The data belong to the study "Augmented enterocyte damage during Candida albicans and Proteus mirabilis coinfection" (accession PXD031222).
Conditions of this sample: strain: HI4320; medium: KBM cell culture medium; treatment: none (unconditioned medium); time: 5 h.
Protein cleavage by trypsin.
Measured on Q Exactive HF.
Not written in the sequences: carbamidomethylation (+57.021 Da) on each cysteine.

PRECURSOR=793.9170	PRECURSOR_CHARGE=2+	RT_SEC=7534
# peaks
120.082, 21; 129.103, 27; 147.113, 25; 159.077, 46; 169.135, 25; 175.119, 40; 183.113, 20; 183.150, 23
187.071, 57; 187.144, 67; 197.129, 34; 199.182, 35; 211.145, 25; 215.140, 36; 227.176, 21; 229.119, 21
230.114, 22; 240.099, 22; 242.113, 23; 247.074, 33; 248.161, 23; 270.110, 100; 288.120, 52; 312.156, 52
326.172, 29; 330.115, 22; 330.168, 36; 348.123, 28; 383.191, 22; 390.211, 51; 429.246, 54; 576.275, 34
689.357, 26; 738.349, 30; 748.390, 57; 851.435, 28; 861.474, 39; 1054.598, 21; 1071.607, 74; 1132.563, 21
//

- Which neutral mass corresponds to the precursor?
  1585.819 Da. Working: subtract the proton mass 1.00728 from the m/z, then multiply by 2.

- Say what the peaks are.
  147.11,y1
248.16,y2
748.39,y7
861.47,y8
1071.61,y10
187.07,b2
288.12,b3
129.10,y1-H2O
1054.60,y10-NH3
270.11,b3-H2O
383.19,b4-H2O
159.08,a2
312.16,internal-TID-H2O
326.17,internal-IDP
330.17,internal-TID

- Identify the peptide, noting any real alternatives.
  - DATIDPLLGNDTLTK (confidence 99%)

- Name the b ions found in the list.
  b2 and b3.